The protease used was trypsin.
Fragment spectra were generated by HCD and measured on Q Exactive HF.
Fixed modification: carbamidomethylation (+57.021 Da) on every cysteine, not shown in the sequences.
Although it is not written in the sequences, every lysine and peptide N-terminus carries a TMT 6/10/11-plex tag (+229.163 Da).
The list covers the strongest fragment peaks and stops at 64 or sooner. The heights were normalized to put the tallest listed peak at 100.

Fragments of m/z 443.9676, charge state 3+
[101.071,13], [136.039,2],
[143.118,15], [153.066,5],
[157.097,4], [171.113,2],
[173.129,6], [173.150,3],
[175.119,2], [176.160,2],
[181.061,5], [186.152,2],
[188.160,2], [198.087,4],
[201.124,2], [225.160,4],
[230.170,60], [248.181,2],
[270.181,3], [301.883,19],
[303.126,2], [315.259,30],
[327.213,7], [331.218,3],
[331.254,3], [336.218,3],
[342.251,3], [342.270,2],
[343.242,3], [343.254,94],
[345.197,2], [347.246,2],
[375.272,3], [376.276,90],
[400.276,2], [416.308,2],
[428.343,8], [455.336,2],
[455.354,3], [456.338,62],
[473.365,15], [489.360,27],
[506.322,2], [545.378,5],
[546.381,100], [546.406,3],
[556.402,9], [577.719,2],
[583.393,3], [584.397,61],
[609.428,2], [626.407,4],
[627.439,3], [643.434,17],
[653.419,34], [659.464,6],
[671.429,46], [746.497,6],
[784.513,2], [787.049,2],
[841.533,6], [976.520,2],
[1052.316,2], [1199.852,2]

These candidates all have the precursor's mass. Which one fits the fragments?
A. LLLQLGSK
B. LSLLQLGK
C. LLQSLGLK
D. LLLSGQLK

(C)

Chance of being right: 0.99
Explained peaks: 101.071 Q immonium; 143.118 int LG-CO; 171.113 int LG; 173.129 int SL-CO; 201.124 int SL; 230.170 tag ion; 315.259 a1; 343.254 b1; 376.276 y1; 428.343 a2; 456.338 b2; 489.360 y2; 546.381 y3; 556.402 a3; 584.397 b3; 643.434 a4; 653.419 b4-H2O; 659.464 y4; 671.429 b4; 746.497 y5; 784.513 b5; 841.533 b6